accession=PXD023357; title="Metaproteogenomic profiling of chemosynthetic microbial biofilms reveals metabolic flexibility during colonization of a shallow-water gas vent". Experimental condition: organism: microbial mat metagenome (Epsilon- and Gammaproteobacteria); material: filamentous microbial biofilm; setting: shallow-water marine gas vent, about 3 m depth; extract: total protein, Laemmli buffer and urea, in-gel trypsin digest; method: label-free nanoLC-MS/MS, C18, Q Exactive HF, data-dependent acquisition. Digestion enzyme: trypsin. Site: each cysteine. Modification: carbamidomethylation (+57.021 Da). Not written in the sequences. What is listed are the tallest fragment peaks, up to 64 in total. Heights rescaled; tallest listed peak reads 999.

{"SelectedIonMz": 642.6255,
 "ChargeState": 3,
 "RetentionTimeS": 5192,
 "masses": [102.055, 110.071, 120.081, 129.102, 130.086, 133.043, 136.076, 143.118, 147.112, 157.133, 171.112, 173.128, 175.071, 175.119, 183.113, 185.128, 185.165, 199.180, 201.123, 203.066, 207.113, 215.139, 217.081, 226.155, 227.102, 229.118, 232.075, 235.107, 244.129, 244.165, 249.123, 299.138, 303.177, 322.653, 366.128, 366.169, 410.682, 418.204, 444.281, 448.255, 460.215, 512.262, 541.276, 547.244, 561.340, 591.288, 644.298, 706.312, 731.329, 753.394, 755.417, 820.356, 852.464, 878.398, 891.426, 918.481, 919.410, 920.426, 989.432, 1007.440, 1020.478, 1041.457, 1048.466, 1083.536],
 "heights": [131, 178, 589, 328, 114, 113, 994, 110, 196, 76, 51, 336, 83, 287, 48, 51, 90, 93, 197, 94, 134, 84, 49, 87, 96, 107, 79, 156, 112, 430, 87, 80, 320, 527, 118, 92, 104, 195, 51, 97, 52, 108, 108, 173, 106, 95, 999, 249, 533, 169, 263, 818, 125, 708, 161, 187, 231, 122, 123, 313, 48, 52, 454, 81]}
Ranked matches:
1. ARDFTDNVEFSPEDAGR: 99%
Modified residues: none | Monoisotopic mass: 1924.8551 Da | Precursor mass error: -0.2 ppm | Share of listed intensity explained: 57% | Backbone bonds with an ion: 11 of 16 | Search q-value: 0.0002 | Observed mass: 1924.855 Da | Residues whose order the peaks leave open: A1-T5, A15-G16
Fragment matches:
imm(E): 102.06
imm(F): 120.08
y1: 175.12
internal VE-28: 201.12
internal FS-28: 207.11
internal TD: 217.08
internal PE: 227.10
internal VE: 229.12
internal FS: 235.11
internal FT: 249.12
y3: 303.18
y6^2+: 322.65
y7^2+: 366.17
b7^2+: 410.68
y4: 418.20
b8^2+: 460.22
y5: 547.24
b5: 591.29
y6: 644.30
b6: 706.31
y7: 731.33
b7: 820.36
y8: 878.40
y9-18: 989.43
y9: 1007.44
a9: 1020.48
b9: 1048.47